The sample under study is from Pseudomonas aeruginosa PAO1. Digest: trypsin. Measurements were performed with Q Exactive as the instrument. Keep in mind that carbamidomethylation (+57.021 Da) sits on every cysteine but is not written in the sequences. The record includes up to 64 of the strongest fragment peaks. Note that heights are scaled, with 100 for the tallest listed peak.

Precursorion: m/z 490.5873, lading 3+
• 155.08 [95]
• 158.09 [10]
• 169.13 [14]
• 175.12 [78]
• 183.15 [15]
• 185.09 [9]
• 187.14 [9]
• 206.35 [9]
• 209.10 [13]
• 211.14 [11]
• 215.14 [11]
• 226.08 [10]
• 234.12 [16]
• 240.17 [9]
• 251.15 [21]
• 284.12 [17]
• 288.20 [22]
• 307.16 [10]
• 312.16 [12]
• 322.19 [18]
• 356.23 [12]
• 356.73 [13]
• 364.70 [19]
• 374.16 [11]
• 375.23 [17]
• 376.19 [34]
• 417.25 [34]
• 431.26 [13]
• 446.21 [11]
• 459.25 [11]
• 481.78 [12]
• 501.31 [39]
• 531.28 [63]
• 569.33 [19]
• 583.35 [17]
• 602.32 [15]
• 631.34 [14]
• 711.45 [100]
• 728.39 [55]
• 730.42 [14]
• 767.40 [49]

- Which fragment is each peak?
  {"y1+": 175.12, "y6+": 728.39, "y3+": 417.25, "b2+": 251.15, "y6++": 364.70, "b3+": 322.19, "int(PGE)": 284.12, "y5+": 631.34, "int(PVD)": 312.16, "b4+": 459.25, "b6++": 307.16, "y1-NH3+": 158.09}

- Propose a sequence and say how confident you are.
  LHAHPGEPVDLER
Match probability: 99%
Alternatives: none